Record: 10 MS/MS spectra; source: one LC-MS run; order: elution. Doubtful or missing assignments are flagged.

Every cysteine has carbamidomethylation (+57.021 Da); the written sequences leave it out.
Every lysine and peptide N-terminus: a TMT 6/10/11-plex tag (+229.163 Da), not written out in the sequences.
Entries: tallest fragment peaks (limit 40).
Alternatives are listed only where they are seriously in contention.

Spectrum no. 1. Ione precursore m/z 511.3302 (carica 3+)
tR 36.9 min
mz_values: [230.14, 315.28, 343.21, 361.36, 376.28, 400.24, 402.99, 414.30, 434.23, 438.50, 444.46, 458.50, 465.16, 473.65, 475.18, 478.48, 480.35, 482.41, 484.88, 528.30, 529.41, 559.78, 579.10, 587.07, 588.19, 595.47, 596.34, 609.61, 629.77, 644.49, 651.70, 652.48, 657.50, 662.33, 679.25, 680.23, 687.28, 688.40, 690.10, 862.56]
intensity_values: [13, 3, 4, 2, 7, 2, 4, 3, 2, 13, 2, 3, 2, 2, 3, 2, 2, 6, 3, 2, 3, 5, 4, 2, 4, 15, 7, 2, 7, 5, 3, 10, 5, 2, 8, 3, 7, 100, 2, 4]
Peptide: IANEAAKK
Probability correct: 0.90
Other contenders: none
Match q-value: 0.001; Protein: Uncharacterized protein (PCAL00307_LOCUS7342, A0A7S4E642); Residues the ladder does not order: none
Annotated peaks: a1 at 315.28; b1 at 343.21; y1 at 376.28; b6²⁺ at 400.24; b2 at 414.30; y4²⁺ at 438.50; b3 at 528.30; y6²⁺ at 559.78; b7²⁺ at 579.10; y7²⁺ at 595.47; b4 at 657.50

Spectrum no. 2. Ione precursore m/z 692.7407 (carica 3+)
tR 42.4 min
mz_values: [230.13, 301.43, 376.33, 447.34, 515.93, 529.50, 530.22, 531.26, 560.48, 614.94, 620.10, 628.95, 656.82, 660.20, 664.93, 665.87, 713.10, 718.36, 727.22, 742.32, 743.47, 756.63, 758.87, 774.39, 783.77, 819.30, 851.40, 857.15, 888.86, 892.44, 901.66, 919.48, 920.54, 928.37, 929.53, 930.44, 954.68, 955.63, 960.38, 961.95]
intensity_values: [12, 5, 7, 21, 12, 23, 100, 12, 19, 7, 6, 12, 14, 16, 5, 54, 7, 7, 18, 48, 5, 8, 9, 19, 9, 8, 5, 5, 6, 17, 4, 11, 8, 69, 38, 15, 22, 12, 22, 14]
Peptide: ANDNGKPTM[Oxidation]IIAK
Probability correct: 0.65
Other contenders: none
Annotated peaks: b1 at 301.43; y1 at 376.33; y2 at 447.34; b3 or b6²⁺ at 530.22; y3 at 560.48; b8-H2O²⁺ at 620.10; b8²⁺ at 628.95; b10²⁺ at 758.87; y10²⁺ at 774.39; b12²⁺ at 851.40; y12²⁺ at 888.86

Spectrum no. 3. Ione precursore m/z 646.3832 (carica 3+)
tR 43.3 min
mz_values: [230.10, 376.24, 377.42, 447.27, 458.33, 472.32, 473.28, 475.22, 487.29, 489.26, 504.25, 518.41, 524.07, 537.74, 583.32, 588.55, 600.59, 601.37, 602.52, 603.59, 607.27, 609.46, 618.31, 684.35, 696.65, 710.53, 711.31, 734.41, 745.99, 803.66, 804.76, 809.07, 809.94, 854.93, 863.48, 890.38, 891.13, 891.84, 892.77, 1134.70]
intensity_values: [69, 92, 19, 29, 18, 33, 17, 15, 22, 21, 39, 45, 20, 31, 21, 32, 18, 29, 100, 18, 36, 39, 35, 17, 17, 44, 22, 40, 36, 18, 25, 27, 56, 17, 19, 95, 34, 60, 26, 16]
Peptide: VKVGTMESEAAK
Probability correct: 0.99
Other contenders: none
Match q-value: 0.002; Protein: CCHC-type domain-containing protein (PECAL_1P31440, A0A8J2WUY9); Residues the ladder does not order: K2-T5, S8-E9
Annotated peaks: y1 at 376.24; y1 isotope at 377.42; y2 at 447.27; b5²⁺ at 472.32; y3 at 518.41; b6²⁺ at 537.74; b7²⁺ at 602.52; b9²⁺ at 710.53; y5 at 734.41; b10²⁺ at 745.99; y11²⁺ at 804.76; y6 at 863.48

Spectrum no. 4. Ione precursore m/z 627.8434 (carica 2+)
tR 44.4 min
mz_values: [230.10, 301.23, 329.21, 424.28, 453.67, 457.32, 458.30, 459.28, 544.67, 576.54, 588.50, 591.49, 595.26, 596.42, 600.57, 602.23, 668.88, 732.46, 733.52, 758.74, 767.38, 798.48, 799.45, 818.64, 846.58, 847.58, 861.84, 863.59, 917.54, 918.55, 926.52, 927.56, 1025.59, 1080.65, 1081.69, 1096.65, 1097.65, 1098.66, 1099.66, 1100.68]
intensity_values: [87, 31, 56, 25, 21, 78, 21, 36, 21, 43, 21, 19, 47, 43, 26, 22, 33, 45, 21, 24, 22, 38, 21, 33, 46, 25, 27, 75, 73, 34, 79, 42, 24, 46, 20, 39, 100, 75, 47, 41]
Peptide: VQFQNAYR
Probability correct: 0.99
Other contenders: none
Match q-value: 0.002; Protein: Ribosomal protein L2 C-terminal domain-containing protein (PECAL_5P27600, A0A8J2T131); Residues the ladder does not order: F3-Q4
Annotated peaks: a1 at 301.23; b1 at 329.21; b2 at 457.32; b2 isotope at 458.30; a3 at 576.54; b4 at 732.46; b4 isotope at 733.52; y6 at 798.48; y6 isotope at 799.45; b5 at 846.58; b5 isotope at 847.58; b6 at 917.54; b6 isotope at 918.55; y7 at 926.52; y7 isotope at 927.56; b7 at 1080.65; b7 isotope at 1081.69

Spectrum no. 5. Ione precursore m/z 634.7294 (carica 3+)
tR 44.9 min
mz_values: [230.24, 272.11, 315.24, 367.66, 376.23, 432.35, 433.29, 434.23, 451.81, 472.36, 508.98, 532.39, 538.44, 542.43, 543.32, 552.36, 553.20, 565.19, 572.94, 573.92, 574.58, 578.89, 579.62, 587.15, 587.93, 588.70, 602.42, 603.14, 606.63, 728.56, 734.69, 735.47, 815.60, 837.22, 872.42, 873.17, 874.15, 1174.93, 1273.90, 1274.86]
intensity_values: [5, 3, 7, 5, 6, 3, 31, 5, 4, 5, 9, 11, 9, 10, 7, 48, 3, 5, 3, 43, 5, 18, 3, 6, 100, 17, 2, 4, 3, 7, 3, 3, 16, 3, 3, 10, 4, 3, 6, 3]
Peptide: FKPANSAVPVGK
Probability correct: 0.99
Other contenders: none
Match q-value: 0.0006; Protein: Uncharacterized protein (PCAL00307_LOCUS6637, A0A7S4E5T7); Residues the ladder does not order: F1-K2, P3-A4
Annotated peaks: y4²⁺ at 315.24; y1 at 376.23; y2 at 433.29; y2 isotope at 434.23; b4²⁺ at 451.81; b5²⁺ at 508.98; y3 at 532.39; b6²⁺ at 552.36; b7-H2O²⁺ at 578.89; b7²⁺ at 587.93; y5 at 728.56; b2 at 734.69; b10²⁺ at 735.47; b8 at 1273.90; b8 isotope at 1274.86

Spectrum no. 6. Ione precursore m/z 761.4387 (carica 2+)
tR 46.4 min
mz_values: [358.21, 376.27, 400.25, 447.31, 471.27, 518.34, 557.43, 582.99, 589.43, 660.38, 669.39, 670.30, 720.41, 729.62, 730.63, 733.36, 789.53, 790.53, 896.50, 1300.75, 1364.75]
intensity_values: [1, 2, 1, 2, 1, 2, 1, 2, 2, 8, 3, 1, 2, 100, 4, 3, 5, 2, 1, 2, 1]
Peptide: GLAM[Oxidation]DSIAAAK
Probability correct: 0.90
Other contenders: none
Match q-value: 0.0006; Protein: transketolase (PCAL00307_LOCUS8523, A0A7S4E6F1); Residues the ladder does not order: G1-L2, M4-D5, S6-I7
Annotated peaks: y1 at 376.27; b2 at 400.25; y2 at 447.31; b3 at 471.27; y3 at 518.34; y4 at 589.43; b5 at 733.36; y6 at 789.53; y6 isotope at 790.53

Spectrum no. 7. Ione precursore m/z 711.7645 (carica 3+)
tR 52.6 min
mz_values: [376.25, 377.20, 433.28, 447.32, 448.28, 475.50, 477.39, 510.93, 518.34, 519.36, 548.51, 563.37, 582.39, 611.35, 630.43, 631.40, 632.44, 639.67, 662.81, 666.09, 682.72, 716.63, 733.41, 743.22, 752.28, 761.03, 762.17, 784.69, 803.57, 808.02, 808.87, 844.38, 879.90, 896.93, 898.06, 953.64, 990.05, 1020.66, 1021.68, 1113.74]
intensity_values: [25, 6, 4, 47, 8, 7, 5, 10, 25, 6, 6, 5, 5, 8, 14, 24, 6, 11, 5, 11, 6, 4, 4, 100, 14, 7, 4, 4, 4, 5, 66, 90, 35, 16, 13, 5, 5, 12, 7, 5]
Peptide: AAAPAVPAAAPAAATAIAAK
Probability correct: 0.90
Other contenders: none
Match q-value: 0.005; Residues the ladder does not order: A1-A5, V6-A10, P11-A13
Annotated peaks: y1 at 376.25; y1 isotope at 377.20; y2 at 447.32; y2 isotope at 448.28; b10²⁺ at 510.93; y3 at 518.34; y3 isotope at 519.36; y10-H2O²⁺ at 548.51; b5 at 611.35; b13²⁺ at 630.43; y4 at 631.40; y4 isotope at 632.44; b14²⁺ at 666.09; b15²⁺ at 716.63; b16-H2O²⁺ at 743.22; b16²⁺ at 752.28; y6 at 803.57; b17²⁺ at 808.87; b18²⁺ at 844.38; b19²⁺ at 879.90; b10 at 1020.66; b10 isotope at 1021.68; y10 at 1113.74

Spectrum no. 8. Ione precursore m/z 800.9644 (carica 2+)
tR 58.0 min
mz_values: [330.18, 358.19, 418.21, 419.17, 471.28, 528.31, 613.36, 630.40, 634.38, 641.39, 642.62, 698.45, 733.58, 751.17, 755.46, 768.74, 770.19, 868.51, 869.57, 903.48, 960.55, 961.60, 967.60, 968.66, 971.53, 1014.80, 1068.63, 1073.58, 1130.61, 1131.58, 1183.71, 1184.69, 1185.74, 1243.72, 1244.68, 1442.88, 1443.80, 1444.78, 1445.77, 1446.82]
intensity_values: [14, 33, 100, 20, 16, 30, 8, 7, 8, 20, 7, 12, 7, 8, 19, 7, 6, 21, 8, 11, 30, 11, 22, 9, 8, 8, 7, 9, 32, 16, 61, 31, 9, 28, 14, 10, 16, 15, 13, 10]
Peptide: QLGLGGLVTDGSVR
Probability correct: 0.99
Other contenders: none
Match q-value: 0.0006; Protein: Dimethylmenaquinone methyltransferase (PECAL_5P11700, A0A8J2SZ01); Residues the ladder does not order: G11-R14
Annotated peaks: a1 at 330.18; b1 at 358.19; y4 at 418.21; y4 isotope at 419.17; b2 at 471.28; b3 at 528.31; a4 at 613.36; y6 at 634.38; b4 at 641.39; b5 at 698.45; b6 at 755.46; b7 at 868.51; b7 isotope at 869.57; y9 at 903.48; y10 at 960.55; y10 isotope at 961.60; b8 at 967.60; b8 isotope at 968.66; b9 at 1068.63; y11 at 1073.58; y12 at 1130.61; y12 isotope at 1131.58; b10 at 1183.71; b10 isotope at 1184.69; y13 at 1243.72; y13 isotope at 1244.68

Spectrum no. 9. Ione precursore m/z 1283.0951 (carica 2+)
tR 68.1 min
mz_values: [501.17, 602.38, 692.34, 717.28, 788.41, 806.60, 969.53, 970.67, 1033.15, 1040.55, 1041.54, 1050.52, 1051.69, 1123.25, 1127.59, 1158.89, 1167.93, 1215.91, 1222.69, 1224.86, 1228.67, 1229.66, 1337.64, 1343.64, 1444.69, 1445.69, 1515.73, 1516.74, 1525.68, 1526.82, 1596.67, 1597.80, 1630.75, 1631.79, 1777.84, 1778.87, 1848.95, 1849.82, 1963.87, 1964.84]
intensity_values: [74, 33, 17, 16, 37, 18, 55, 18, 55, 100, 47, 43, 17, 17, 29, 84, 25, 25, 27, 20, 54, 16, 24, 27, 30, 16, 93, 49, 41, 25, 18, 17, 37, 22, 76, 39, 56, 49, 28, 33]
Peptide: DISFNYASTDTADFADTPTANV
Probability correct: 0.99
Other contenders: none
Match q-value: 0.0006; Protein: Ribulose bisphosphate carboxylase large chain (PCAL00307_LOCUS749, A0A7S3ZJL7); Residues the ladder does not order: D1-F4, P18-V22
Annotated peaks: y5 at 501.17; y6 at 602.38; b4 at 692.34; y7 at 717.28; y8 at 788.41; b5 at 806.60; b6 at 969.53; b6 isotope at 970.67; b7 at 1040.55; b7 isotope at 1041.54; y10 at 1050.52; y10 isotope at 1051.69; b8 at 1127.59; y12 at 1222.69; b9 at 1228.67; b9 isotope at 1229.66; y13 at 1337.64; b10 at 1343.64; b11 at 1444.69; b11 isotope at 1445.69; b12 at 1515.73; b12 isotope at 1516.74; y15 at 1525.68; y15 isotope at 1526.82; y16 at 1596.67; y16 isotope at 1597.80; b13 at 1630.75; b13 isotope at 1631.79; b14 at 1777.84; b14 isotope at 1778.87; b15 at 1848.95; b15 isotope at 1849.82; b16 at 1963.87; b16 isotope at 1964.84

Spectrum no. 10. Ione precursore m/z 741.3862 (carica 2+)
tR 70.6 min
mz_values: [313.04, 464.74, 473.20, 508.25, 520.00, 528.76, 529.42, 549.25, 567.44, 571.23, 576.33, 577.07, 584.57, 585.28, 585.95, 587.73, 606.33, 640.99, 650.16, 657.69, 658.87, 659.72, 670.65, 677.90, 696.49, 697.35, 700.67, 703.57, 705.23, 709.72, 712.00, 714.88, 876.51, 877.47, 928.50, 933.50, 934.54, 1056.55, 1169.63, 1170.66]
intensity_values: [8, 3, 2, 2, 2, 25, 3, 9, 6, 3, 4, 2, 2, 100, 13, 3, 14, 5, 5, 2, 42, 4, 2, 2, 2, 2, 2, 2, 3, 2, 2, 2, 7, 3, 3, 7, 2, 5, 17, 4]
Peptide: STMGPPQQIFF
Probability correct: 0.99
Other contenders: none
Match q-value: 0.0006; Protein: Ribosomal protein (PCAL00307_LOCUS3326, A0A7S4E450); Residues the ladder does not order: S1-M3, P5-Q7
Annotated peaks: y2 at 313.04; b3 at 549.25; b4 at 606.33; y7 at 876.51; y7 isotope at 877.47; b7 at 928.50; y8 at 933.50; y8 isotope at 934.54; b8 at 1056.55; b9 at 1169.63; b9 isotope at 1170.66

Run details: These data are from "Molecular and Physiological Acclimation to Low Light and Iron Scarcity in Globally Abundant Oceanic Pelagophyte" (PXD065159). Sample origin: Pelagomonas calceolata. Sample conditions: strain: CCMP1756; material: cells; medium: Aquil synthetic seawater; mixed conditions: iron replete, deplete and resupply at high and low light, day and night, plus pooled reference; fraction: 4. The proteins underwent trypsin digestion. The spectra come from LTQ Orbitrap Velos, and fragmentation was by CID. The fragment scans are low resolution (about ±0.5 m/z).